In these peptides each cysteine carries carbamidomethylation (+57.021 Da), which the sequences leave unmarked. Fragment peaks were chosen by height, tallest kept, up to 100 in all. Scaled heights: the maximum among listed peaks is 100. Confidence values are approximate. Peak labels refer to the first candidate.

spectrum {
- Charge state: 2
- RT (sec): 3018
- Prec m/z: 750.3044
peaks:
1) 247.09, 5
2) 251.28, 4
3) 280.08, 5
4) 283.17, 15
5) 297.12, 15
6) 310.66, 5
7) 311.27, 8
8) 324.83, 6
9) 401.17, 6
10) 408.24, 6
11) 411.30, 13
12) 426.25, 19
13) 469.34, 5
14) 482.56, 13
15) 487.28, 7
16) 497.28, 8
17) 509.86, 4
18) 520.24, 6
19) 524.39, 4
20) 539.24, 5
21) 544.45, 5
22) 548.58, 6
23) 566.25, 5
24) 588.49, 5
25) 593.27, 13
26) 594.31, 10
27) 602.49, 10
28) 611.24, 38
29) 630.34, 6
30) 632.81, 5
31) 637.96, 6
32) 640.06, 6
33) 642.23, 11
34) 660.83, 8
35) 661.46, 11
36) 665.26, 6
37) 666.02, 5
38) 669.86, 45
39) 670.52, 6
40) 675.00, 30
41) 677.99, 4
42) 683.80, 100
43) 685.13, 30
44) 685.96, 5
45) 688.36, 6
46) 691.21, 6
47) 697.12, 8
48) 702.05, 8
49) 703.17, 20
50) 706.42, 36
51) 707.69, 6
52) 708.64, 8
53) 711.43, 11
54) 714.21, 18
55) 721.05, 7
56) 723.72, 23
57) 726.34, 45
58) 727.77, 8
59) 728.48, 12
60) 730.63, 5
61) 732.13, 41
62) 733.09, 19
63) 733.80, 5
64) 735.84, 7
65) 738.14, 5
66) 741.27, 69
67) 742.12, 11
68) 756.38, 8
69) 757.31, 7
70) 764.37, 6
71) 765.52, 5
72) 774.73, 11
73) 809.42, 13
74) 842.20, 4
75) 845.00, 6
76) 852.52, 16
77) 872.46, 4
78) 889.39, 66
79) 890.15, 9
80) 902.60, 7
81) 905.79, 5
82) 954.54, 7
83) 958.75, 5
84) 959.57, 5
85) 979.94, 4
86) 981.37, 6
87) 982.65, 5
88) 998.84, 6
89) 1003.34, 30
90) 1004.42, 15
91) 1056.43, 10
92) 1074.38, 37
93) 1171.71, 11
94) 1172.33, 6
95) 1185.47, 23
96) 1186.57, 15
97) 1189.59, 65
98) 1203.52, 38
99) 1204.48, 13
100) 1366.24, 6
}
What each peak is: {"y2 +YD": 297.12, "y6": 726.34, "y7 +Y": 889.39, "y8 +N": 1003.34, "y9 +A": 1074.38, "y10 +D": 1189.59, "b2 +FY": 311.27, "b4 +DA": 497.28, "b10": 1203.52, "b10(2+)": 602.49, "b11(2+) +Y": 683.80, "b6-H2O": 756.38, "b10-H2O": 1185.47, "a2": 283.17, "a4": 469.34, "y3 or b3": 426.25, "b5-H2O or y5-H2O": 593.27, "y5 or b5": 611.24, "b9-H2O or y9-H2O": 1056.43, "precursor-H2O(2+)": 741.27, "y8 13C": 1004.42, "b10 13C": 1204.48}
Rank 1: FYDANYDGKEYD
Confidence: 99%
Alternatives: n/a
Mods: none
Elemental formula: C68H86N14O25
Calculated mass: 1498.5889 Da
Share of listed intensity explained: 47%
Bonds covered: 7 of 11
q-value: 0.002
Precursor neutral mass: 1498.594 Da
Peptide ends: one end was not made by the enzyme

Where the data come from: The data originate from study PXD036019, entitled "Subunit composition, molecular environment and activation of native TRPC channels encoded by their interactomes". Species listed for the study: Mus musculus and Rattus norvegicus. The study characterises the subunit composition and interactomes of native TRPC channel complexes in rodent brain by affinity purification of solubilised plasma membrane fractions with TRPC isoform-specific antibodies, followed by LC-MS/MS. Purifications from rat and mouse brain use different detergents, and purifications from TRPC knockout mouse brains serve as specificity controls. Conditions of this sample: material: brain plasma membrane-enriched fraction; extract: solubilised in ComplexioLyte CL-91. The sample was digested using trypsin. Fragment m/z values are accurate only to about 0.5.